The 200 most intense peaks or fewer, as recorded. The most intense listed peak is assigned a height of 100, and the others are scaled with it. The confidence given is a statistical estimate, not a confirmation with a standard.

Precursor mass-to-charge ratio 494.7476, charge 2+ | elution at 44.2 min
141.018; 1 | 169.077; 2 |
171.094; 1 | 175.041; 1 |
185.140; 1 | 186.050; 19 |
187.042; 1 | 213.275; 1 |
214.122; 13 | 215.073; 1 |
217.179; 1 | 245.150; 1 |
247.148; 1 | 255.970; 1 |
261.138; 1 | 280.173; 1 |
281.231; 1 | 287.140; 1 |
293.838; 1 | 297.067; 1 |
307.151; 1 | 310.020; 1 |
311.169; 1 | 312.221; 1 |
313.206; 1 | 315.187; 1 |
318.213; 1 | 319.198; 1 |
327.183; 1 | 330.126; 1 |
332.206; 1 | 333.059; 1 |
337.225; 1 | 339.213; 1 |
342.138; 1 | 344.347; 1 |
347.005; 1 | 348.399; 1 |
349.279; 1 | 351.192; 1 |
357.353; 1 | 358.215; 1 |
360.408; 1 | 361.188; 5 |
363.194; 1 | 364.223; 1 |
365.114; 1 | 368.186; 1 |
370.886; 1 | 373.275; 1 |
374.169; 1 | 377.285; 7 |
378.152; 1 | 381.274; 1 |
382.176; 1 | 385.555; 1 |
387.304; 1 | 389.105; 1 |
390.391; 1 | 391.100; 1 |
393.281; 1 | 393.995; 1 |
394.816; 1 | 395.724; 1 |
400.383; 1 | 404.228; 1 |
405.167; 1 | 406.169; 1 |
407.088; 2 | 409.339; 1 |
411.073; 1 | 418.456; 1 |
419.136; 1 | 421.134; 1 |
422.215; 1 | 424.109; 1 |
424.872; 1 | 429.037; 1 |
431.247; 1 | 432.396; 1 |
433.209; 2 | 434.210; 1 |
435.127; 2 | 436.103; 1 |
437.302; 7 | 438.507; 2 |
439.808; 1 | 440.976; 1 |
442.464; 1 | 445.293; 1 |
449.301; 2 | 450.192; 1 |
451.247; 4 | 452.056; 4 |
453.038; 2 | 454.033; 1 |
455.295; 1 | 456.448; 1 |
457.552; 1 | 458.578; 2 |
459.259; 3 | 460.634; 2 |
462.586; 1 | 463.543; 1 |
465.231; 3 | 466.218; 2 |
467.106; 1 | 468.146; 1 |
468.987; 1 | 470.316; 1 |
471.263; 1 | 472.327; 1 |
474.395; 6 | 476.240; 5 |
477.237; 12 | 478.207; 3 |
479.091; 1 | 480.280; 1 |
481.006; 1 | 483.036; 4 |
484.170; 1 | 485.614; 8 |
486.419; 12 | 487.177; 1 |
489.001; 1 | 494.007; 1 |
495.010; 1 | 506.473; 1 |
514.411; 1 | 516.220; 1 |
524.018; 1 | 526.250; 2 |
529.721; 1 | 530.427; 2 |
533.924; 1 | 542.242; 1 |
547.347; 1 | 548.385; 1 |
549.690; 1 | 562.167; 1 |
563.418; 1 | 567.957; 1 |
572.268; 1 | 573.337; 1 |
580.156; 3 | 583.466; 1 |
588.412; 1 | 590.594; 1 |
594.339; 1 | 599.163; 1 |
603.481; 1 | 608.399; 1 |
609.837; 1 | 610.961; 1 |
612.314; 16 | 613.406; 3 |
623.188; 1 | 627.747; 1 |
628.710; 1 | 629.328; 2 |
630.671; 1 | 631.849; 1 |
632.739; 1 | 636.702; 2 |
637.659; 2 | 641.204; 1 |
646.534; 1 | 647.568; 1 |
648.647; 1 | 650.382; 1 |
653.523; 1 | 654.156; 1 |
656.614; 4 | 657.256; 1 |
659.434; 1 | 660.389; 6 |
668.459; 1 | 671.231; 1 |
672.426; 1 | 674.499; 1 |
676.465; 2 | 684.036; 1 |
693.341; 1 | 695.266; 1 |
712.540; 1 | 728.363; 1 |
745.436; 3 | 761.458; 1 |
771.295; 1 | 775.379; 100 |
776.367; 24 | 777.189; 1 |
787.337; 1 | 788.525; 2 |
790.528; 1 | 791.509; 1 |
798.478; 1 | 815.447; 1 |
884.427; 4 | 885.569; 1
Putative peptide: NVYFFGGGK
How sure: 0.90
PTMs: none
Molecular formula: C48H65N11O12
Calculated monoisotopic mass: 987.4814 Da
Cleavages seen: 4 of 8
Marked peaks: 214.122 = b_2; 465.231 = y_5; 612.314 = y_6; 728.363 = b_6; 775.379 = y_7

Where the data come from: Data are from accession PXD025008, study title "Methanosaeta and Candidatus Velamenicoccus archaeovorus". Conditions of this sample: run type: fraction series; organism: Methanosaeta and Candidatus Velamenicoccus archaeovorus (enrichment culture); material: cells; medium: methanogenic medium with limonene as carbon source; fraction: gel slice 01. Protease for the digest: trypsin. Instrument used: LTQ Orbitrap Velos. Fragmentation used: CID.